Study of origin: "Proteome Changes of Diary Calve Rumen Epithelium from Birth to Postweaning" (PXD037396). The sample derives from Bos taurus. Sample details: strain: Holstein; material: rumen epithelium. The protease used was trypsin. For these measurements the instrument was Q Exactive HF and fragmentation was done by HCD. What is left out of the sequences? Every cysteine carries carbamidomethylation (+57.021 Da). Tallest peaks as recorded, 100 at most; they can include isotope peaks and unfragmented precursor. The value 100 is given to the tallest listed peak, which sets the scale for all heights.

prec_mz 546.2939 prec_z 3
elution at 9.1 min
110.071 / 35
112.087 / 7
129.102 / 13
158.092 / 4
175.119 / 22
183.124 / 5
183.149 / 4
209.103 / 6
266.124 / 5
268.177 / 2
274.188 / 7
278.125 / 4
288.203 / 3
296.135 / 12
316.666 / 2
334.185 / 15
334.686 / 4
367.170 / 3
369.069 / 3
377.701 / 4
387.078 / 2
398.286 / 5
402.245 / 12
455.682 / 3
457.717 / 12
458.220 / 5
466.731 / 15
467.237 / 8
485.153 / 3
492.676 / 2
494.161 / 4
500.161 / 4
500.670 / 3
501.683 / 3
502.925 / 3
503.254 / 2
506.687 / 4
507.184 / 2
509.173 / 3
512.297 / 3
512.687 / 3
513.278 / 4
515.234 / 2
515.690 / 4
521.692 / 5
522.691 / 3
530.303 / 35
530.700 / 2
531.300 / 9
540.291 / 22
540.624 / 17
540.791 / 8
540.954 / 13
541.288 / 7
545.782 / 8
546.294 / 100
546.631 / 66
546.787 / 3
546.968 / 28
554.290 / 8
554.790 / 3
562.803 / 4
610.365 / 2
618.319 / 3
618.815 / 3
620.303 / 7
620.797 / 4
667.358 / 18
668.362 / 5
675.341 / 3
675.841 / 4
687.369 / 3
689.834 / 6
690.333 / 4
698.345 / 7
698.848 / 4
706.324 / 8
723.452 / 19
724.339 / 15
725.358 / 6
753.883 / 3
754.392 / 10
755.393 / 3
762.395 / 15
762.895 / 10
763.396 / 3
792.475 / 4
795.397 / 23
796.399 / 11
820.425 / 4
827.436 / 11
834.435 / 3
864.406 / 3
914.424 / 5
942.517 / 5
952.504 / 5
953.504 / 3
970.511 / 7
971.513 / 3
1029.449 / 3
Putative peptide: IKRPIDCSHQNLR
How sure: high, 99%
PTMs: only the fixed ones | Molecular formula: C68H117N25O20S | Calculated mass: 1635.8627 Da | Precursor mass error: -1.8 ppm | Explained intensity: 69% | Backbone bonds with an ion: 11 of 12 | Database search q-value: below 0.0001 | Order taken from the database: P4-I5
Explained peaks:
* 110.071 = H immonium
* 112.087 = R-NH3 immonium
* 158.092 = y1-NH3
* 175.119 = y1
* 266.124 = HQ internal
* 288.203 = y2
* 334.185 = y5++
* 334.686 = y5++ 13C
* 377.701 = y6++
* 398.286 = b3
* 402.245 = y3
* 457.717 = y7++
* 458.220 = y7++ 13C
* 512.297 = y4-H2O
* 513.278 = y4-NH3
* 515.234 = y8++
* 530.303 = y4
* 540.291 = precursor-H2O+++
* 540.624 = precursor-H2O+++ 13C
* 540.954 = precursor-H2O+++ 13C2
* 541.288 = precursor-H2O+++ 13C3
* 546.294 = precursor+++
* 546.631 = precursor+++ 13C
* 546.968 = precursor+++ 13C2
* 554.290 = b9++
* 554.790 = b9++ 13C
* 618.319 = b10++
* 620.303 = y10++
* 667.358 = y5
* 668.362 = y5 13C
* 675.341 = b11++
* 675.841 = b11++ 13C
* 689.834 = y11-NH3++
* 690.333 = y11-NH3++ 13C
* 698.345 = y11++
* 698.848 = y11++ 13C
* 723.452 = b6
* 753.883 = y12-NH3++
* 754.392 = y6
* 755.393 = y6 13C
* 762.395 = y12++
* 762.895 = y12++ 13C
* 763.396 = y12++ 13C2
* 914.424 = y7
* 942.517 = a8
* 952.504 = b8-H2O
* 953.504 = b8-H2O 13C
* 970.511 = b8
* 971.513 = b8 13C
* 1029.449 = y8